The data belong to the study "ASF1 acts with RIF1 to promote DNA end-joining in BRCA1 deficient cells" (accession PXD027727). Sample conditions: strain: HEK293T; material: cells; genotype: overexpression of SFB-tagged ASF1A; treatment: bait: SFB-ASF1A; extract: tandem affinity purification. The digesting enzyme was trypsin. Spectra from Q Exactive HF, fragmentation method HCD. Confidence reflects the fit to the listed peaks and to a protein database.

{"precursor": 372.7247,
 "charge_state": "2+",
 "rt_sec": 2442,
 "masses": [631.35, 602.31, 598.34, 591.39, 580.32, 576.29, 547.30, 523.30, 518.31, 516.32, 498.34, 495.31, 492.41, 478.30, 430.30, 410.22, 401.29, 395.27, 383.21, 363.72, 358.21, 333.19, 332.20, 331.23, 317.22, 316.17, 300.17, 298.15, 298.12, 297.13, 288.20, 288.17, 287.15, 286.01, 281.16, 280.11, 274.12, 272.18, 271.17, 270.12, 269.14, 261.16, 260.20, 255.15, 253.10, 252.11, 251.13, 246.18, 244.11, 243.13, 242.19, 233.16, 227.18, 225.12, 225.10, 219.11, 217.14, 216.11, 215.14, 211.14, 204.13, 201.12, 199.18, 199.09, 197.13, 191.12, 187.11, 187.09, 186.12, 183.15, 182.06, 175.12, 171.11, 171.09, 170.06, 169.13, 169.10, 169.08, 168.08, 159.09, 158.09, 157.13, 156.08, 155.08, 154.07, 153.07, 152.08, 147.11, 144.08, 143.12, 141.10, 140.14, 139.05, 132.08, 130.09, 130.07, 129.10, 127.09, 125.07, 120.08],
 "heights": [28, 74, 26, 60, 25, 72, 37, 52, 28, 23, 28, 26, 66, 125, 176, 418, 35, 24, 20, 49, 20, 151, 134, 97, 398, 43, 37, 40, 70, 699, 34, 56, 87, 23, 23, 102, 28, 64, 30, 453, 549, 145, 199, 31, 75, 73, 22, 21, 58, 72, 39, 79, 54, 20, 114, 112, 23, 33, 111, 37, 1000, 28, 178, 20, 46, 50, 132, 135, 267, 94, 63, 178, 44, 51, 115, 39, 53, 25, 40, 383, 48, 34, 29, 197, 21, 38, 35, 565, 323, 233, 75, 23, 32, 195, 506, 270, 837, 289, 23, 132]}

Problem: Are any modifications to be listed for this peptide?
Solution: No, there is none to report.

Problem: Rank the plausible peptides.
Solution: KAAAAAGGK, probability 85%

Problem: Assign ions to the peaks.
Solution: 204.13 = y2 | 129.10 = y1-18 | 147.11 = y1 | 130.09 = y1-17 | 186.12 = y2-18 | 261.16 = y3 | 332.20 = y4 | 187.11 = y2-17 | 523.30 = b7-18 | 363.72 = prec-18^2 | 271.17 = b3 | 598.34 = b8 | 580.32 = b8-18